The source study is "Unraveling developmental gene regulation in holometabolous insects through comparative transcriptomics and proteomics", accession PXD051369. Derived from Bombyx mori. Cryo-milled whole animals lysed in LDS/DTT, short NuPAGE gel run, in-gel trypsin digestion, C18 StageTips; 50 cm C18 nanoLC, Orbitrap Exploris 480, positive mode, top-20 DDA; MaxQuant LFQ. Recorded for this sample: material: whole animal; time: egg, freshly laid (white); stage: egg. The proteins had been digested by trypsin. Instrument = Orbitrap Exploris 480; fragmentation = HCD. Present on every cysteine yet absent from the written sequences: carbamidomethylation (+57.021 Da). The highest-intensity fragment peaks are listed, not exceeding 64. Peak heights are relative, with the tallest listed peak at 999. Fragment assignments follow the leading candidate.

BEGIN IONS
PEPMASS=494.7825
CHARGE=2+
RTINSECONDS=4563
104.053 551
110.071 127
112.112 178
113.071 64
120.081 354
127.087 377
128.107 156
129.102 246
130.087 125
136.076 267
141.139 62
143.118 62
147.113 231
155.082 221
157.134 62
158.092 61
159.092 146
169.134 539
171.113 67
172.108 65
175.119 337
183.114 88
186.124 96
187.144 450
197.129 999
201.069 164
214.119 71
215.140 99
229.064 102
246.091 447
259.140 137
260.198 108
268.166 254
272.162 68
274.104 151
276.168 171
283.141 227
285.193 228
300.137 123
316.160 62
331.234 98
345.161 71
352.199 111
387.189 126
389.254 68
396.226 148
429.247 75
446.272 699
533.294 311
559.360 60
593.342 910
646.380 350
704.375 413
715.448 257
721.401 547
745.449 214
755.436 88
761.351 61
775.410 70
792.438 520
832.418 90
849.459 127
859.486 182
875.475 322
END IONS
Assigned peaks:
175.119: y1 +R
276.168: y2 +T
389.254: y3 +I
446.272: y4 +G
593.342: y5 +F
721.401: y6 +Q
792.438: y7 +A
849.459: y8 +G
197.129: b2 +[+26.0157]-LG
268.166: b3 +A
396.226: b4 +Q
158.092: y1-NH3
259.140: y2-NH3
429.247: y4-NH3
704.375: y6-NH3
352.199: y6-H2O 2+
775.410: y7-NH3
112.112: a1
169.134: a2
143.118: internal-GI-CO
171.113: internal-GI
187.144: internal-IT-CO
215.140: internal-IT
272.162: internal-GIT
120.081: immonium F
Top hit: [+26.0157]-LGAQFGITR
Probability correct: 90%
Also possible: nothing close
PTMs: an acetaldehyde adduct on the N-terminus
Calculated mass: 987.5502 Da
Species: Bombyx mori
Order taken from the database: none